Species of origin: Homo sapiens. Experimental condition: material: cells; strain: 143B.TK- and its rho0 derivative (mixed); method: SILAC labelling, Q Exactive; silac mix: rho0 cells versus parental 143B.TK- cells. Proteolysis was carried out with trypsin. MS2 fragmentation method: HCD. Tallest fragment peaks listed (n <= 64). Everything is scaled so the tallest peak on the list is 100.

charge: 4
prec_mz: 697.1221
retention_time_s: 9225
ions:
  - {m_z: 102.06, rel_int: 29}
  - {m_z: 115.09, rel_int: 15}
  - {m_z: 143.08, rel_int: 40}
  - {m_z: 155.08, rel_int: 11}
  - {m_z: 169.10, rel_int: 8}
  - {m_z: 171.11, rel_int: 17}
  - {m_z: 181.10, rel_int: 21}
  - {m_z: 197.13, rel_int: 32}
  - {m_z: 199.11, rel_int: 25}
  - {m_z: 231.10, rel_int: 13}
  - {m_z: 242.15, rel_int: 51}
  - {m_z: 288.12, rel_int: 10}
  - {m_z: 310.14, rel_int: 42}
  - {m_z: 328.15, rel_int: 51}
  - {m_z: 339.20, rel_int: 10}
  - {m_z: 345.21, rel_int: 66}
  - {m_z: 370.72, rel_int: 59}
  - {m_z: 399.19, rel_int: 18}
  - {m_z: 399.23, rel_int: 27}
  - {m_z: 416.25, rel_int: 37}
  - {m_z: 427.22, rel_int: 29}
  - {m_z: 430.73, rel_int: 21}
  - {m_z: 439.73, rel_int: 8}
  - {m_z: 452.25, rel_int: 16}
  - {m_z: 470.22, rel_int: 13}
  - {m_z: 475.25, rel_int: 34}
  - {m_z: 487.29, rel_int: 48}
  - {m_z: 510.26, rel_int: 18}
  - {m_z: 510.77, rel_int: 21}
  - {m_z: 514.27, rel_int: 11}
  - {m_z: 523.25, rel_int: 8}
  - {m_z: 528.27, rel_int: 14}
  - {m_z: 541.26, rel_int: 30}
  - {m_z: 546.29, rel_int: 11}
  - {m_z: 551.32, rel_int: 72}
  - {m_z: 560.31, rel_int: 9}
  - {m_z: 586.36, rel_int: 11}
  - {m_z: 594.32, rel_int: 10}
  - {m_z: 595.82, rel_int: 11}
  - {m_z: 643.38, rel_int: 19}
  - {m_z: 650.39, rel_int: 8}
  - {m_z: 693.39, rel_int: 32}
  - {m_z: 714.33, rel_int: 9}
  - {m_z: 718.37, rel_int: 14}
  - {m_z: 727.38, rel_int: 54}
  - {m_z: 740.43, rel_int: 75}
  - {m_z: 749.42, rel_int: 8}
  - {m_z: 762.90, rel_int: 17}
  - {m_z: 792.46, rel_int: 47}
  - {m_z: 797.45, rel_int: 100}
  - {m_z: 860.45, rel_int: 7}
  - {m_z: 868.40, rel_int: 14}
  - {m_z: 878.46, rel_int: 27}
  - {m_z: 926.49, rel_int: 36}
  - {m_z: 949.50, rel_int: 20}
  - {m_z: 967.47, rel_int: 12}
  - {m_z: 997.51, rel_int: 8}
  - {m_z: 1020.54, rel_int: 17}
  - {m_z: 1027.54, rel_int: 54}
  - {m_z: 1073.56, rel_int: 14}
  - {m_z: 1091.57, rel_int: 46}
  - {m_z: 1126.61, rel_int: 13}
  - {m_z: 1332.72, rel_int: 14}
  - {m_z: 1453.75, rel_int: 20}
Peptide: AAVPPGTVVPTEAAAPTEVTEGPGVAAPTK (0.99)
Modified residues: none
Calculated mass: 2784.4545 Da
Error: +1.7 ppm
Intensity explained: 80%
Bonds covered: 18 of 29
Order not fixed by the main ion series: P5-T7, P10-A14, P16-E18, P28-K30
Fragment assignments:
ion	m/z
immonium E	102.06
a2+	115.09
b2+	143.08
int PG	155.08
int AP	169.10
int AV	171.11
int PT-H2O	181.10
int VP	197.13
int PT	199.11
int TE	231.10
b3+	242.15
int TEG	288.12
int PTE-H2O	310.14
int PTE	328.15
b4+	339.20
y3+	345.21
y8++	370.72
int PTEA	399.19
y9++	399.23
y4+	416.25
int VPTE	427.22
int PPGTV	452.25
int PTEAA	470.22
y5+	487.29
y11++	514.27
int PTEVT	528.27
int PTEAAA	541.26
int PPGTVV	551.32
y6+	586.36
b7+	594.32
y7+	643.38
b8+	693.39
y15-H2O++	718.37
y15++	727.38
y8+	740.43
y16++	762.90
b9+	792.46
y9+	797.45
y10+	926.49
y21++	997.51
y11+	1027.54
y12+	1126.61
b15+	1332.72
y15+	1453.75